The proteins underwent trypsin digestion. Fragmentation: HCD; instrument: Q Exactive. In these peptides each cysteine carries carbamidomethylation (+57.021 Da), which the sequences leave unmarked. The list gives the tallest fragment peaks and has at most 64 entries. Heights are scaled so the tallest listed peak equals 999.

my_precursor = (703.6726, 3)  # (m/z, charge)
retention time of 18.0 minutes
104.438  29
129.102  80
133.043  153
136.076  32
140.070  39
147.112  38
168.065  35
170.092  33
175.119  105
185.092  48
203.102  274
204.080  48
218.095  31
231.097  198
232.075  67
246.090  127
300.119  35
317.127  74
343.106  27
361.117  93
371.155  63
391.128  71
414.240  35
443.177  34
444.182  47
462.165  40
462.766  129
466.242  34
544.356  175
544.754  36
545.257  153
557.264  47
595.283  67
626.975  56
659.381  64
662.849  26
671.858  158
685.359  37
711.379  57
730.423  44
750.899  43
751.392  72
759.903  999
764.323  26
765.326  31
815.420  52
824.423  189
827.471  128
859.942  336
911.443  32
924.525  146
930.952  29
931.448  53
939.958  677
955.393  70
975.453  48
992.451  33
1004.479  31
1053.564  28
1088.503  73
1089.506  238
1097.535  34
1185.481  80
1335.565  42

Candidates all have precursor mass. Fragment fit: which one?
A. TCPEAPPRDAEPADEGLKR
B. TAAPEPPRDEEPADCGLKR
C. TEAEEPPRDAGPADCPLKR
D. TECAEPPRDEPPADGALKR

Final answer: D, TECAEPPRDEPPADGALKR. Matched b and y ions stand at 2 for A, 2 for B, 4 for C and 20 for D.

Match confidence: very high
Annotated peaks: 759.903 = y14^2+, 939.958 = y17^2+, 859.942 = y16^2+, 203.102 = a2, 231.097 = b2, 824.423 = y15^2+, 544.356 = y5, 133.043 = immonium C(cam), 924.525 = y9, 462.766 = y9^2+, 827.471 = y8, 175.119 = y1, 361.117 = internal ECA, 1185.481 = b10, 751.392 = y14-NH3^2+, 391.128 = b3, 232.075 = internal CA, 595.283 = internal PPRDE, 659.381 = y6, 711.379 = y13^2+, 626.975 = y17^3+, 931.448 = y17-NH3^2+, 815.420 = y15-H2O^2+, 204.080 = internal CA-CO, 730.423 = y7, 750.899 = y14-H2O^2+, 462.165 = b4, 414.240 = y8^2+, 466.242 = internal PPRD, 1004.479 = y18^2+, 930.952 = y17-H2O^2+, 1053.564 = y10, 343.106 = internal ECA-H2O, 662.849 = y12^2+